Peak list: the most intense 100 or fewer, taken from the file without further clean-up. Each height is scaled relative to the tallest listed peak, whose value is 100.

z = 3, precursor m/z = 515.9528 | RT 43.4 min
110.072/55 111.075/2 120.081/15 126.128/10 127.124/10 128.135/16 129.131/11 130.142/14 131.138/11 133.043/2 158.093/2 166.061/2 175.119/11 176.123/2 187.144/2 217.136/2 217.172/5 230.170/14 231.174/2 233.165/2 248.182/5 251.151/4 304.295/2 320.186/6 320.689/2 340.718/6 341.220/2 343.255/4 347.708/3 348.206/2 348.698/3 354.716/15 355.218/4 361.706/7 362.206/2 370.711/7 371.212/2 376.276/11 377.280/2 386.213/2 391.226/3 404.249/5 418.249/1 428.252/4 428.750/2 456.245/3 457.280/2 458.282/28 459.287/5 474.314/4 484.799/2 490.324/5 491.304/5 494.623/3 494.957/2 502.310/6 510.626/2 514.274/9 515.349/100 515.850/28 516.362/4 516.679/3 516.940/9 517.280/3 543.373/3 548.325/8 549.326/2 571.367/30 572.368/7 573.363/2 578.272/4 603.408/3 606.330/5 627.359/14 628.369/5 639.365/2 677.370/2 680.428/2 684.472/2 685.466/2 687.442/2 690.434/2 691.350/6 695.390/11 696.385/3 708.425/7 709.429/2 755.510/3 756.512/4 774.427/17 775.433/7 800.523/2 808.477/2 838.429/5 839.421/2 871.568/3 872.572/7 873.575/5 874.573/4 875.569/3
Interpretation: (tmt)-IDLHFLQQM(ox)R (0.99)
Molecular formula: C66[13C]4H113N18[15N]O18S; Calculated mass: 1544.8336 Da; Mass error: +1.9 ppm; Share of listed intensity explained: 51%; Bond coverage: 7 of 9; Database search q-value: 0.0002; Source protein: Deaminated glutathione amidase (Nit1, Q7TQ94); Order not shown by the fragments: Q7-M9
Peak labels:
- y1, 175.12
- y4, 578.27
- y6, 838.43
- b1, 343.26
- b2, 458.28
- b3, 571.37
- b4, 708.43
- b4++, 354.72
- b5++, 428.25
- b6++, 484.80
- y1-NH3, 158.09
- y3-CH4SO, 386.21
- y4-CH4SO, 514.27
- y5-CH4SO, 627.36
- y6-CH4SO, 774.43
- b9-H2O++, 677.37
- a3, 543.37
- a4, 680.43
- precursor-CH4SO+++, 494.62
- int LH, 251.15
- int FLQQ, 517.28
- immonium H, 110.07
- immonium F, 120.08
- cleaved tag, 230.17
- tag reporter, 126.13
- tag reporter, 127.12
- tag reporter, 128.14
- tag reporter, 129.13
- tag reporter, 130.14
- tag reporter, 131.14
- immonium H iso1, 111.08
- y1 iso1, 176.12
- cleaved tag iso1, 231.17
- b4++ iso1, 355.22
- b5++ iso1, 428.75
- b2 iso1, 459.29
- precursor-CH4SO+++ iso1, 494.96
- b3 iso1, 572.37
- b4 iso1, 709.43
- y6-CH4SO iso1, 775.43

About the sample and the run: Source organism: Rattus norvegicus. Recorded for this sample: material: adenohypophysis; multiplexed conditions: negative control and GnRH (gonadorelin) treated. Protease: trypsin. Instrument = Q Exactive HF; fragmentation = HCD.